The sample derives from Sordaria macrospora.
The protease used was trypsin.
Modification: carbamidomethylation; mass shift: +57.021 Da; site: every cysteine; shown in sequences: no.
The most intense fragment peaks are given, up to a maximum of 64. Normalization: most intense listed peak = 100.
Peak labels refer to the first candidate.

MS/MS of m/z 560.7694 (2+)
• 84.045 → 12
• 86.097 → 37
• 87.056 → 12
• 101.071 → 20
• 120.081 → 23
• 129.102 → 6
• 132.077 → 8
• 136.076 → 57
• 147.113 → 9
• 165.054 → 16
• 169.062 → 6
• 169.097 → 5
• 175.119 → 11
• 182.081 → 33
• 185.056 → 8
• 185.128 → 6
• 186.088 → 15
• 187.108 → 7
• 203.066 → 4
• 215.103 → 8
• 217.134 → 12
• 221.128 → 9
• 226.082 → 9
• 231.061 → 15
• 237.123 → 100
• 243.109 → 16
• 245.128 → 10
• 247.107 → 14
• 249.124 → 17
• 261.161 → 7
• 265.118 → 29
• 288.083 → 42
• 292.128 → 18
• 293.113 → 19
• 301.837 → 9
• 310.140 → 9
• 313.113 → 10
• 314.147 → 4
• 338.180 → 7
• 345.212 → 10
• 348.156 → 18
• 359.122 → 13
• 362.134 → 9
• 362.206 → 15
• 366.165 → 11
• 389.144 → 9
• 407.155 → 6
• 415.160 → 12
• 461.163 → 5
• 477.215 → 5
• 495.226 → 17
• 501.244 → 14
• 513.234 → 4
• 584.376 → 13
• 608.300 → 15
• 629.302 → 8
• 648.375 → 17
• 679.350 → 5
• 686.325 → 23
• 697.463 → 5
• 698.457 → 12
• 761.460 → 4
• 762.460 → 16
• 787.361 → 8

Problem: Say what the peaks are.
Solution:
237.123,a2+
136.076,imm. Y
86.097,imm. L/I
182.081,y1+
265.118,b2+
120.081,imm. F
101.071,imm. Q
293.113,y2-NH3+
348.156,b3-H2O+
292.128,y2-H2O+
249.124,internal TF
243.109,internal NQ
186.088,internal AN
608.300,y5+
362.206,internal TFL
247.107,b2-H2O+
84.045,imm. Q-NH3
87.056,imm. N
366.165,b3+
310.140,y2+
221.128,internal TF-CO
261.161,internal FL
407.155,y3-NH3+
185.128,internal LA
679.350,b6-H2O+
513.234,b4+
314.147,internal ANQ

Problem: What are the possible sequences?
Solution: TYTFLANQY (0.99)